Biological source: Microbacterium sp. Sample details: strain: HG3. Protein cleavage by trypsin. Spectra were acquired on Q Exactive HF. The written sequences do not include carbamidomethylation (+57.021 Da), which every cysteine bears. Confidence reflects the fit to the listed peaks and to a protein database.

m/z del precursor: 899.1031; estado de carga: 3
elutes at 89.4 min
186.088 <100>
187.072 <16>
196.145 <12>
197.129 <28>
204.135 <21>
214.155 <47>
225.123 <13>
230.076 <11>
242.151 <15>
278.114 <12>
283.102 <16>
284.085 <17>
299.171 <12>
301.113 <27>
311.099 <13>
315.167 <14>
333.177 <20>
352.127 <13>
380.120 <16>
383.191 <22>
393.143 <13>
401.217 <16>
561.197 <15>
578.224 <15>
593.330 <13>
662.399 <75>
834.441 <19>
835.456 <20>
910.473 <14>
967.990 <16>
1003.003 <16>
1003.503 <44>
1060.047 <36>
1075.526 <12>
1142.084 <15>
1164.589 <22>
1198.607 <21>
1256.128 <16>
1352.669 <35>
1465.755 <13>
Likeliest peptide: NADGGYIADEQTLDRIEGDGLVAFR
Confidence: 0.90
Could also be: none
Mods: none; Molecular formula: C115H179N33O42; Monoisotopic mass: 2694.2885 Da; Explained intensity: 38%; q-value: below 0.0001; Measured neutral mass: 2694.287 Da
Assignments: 186.088 is b2 | 230.076 is int DGG | 278.114 is int GGY | 283.102 is b3-H2O | 284.085 is b3-NH3 | 301.113 is b3 | 393.143 is int DGGY | 561.197 is b6-NH3 | 578.224 is b6 | 662.399 is y6 | 834.441 is y8 | 1003.003 is y18 2+
Looks chimeric with: QLGFSDDQFGHISTGGGASLEFLEGK, 3+, precursor 899.77. Ions: 204.135 is y2 | 242.151 is b2 | 299.171 is b3 | 333.177 is y3 | 593.330 is y5 | 835.456 is y7 | 1164.589 is y12 | 1352.669 is y14 | 1465.755 is y15